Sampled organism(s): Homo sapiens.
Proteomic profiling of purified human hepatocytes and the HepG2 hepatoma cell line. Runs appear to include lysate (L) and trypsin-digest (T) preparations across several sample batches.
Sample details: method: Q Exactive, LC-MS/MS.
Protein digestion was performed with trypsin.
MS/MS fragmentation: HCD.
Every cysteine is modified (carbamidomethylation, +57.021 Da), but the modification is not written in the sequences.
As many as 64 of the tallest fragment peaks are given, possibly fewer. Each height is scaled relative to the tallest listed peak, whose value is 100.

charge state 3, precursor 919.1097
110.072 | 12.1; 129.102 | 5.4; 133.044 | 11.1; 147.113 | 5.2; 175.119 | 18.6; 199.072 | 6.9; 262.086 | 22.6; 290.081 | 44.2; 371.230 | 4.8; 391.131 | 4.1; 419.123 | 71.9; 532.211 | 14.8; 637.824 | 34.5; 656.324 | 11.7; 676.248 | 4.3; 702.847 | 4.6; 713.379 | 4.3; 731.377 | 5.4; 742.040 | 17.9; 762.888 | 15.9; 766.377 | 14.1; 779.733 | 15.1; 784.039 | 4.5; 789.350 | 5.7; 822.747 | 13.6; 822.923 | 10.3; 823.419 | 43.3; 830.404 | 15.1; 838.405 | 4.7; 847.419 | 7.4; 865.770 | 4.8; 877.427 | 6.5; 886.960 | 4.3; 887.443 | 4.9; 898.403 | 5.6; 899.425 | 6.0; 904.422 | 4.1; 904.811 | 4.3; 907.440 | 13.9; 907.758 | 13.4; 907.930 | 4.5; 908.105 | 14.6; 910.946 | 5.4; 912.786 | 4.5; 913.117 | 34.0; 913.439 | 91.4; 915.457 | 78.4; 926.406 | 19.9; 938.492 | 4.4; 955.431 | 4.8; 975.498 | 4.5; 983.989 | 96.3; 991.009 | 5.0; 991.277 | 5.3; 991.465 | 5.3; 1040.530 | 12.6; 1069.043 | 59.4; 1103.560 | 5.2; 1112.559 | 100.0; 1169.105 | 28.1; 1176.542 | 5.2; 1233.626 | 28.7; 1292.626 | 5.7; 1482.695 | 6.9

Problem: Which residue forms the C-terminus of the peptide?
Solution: Arginine (R)

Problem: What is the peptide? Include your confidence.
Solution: CEELSGLHGQLQEARAENSQLTER, 99%

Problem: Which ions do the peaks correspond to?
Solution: 110.072 [immonium H]; 133.044 [a(1)]; 175.119 [y(1)]; 262.086 [a(2)]; 290.081 [b(2)]; 371.230 [internal LSGL]; 391.131 [a(3)]; 419.123 [b(3)]; 532.211 [b(4)]; 637.824 [y(11)²⁺]; 676.248 [b(6)]; 766.377 [y(13)²⁺]; 779.733 [y(21)³⁺]; 789.350 [b(7)]; 822.747 [y(22)³⁺]; 822.923 [y(14)²⁺]; 830.404 [y(7)-NH3]; 847.419 [y(7)]; 865.770 [y(23)³⁺]; 886.960 [y(15)²⁺]; 913.117 [prec-H2O³⁺]; 913.439 [prec-NH3³⁺]; 915.457 [y(16)²⁺]; 926.406 [b(8)]; 983.989 [y(17)²⁺]; 1040.530 [y(18)²⁺]; 1069.043 [y(19)²⁺]; 1103.560 [y(20)-H2O²⁺]; 1112.559 [y(20)²⁺]; 1169.105 [y(21)²⁺]; 1233.626 [y(22)²⁺]